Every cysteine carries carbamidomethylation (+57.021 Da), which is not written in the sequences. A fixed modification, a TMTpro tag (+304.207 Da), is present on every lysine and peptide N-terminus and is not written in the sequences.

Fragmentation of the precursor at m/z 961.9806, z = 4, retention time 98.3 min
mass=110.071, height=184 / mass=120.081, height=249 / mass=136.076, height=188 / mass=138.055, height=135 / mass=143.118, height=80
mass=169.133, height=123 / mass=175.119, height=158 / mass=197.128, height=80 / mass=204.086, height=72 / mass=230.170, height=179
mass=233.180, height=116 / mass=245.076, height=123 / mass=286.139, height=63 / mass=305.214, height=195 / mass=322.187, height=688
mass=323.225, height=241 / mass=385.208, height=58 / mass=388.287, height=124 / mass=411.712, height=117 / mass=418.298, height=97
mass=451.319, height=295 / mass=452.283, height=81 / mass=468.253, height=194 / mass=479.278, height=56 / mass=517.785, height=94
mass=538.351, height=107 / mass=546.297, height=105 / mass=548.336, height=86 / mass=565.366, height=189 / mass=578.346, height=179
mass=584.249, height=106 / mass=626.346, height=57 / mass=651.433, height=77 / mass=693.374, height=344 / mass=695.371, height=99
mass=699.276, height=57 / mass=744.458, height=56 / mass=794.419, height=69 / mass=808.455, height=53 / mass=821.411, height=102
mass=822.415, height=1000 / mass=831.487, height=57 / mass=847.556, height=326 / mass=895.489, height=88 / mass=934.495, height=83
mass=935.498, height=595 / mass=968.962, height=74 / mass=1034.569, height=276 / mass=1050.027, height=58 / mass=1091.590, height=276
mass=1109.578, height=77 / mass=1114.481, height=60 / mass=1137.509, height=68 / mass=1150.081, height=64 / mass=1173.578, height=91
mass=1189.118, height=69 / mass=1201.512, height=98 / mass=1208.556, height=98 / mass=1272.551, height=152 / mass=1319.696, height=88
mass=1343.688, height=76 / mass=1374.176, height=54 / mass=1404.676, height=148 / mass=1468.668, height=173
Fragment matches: 175.12 is y1, 322.19 is y2, 584.25 is y4, 699.28 is y5, 1114.48 is y9, 1201.51 is y10, 1272.55 is y11, 1468.67 is y13, 479.28 is b2, 578.35 is b3, 693.37 is b4, 822.42 is b5, 935.50 is b6, 1034.57 is b7, 1091.59 is b8, 1319.70 is b10, 1189.12 is b16²⁺, 1137.51 is y10-CH4SO, 1208.56 is y11-CH4SO, 1404.68 is y13-CH4SO, 794.42 is a5, 169.13 is int. PV-CO, 197.13 is int. PV, 245.08 is int. DE, 286.14 is int. GID, 385.21 is int. VGID, 548.34 is int. KD, 695.37 is int. M[+15.9949]KD, 744.46 is int. KDPV, 808.46 is int. LM[+15.9949]KD, 120.08 is imm. F, 136.08 is imm. Y, 305.21 is whole tag
Putative peptide: SSVDELVGIDYSLM[+15.9949]KDPVASTSNLDM[+15.9949]DFR 99%
Mods: oxidation on M14 and oxidation on M26; Elemental formula: C153[13C]14H268N36[15N]4O58S2; Intensity explained: 62%; Cleavages seen: 16 of 28; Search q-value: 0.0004; Protein's organism: Homo sapiens

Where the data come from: The biological source of the sample is Homo sapiens. Digestion was done with trypsin. Instrument used: Orbitrap Exploris 480. Fragmentation used: HCD.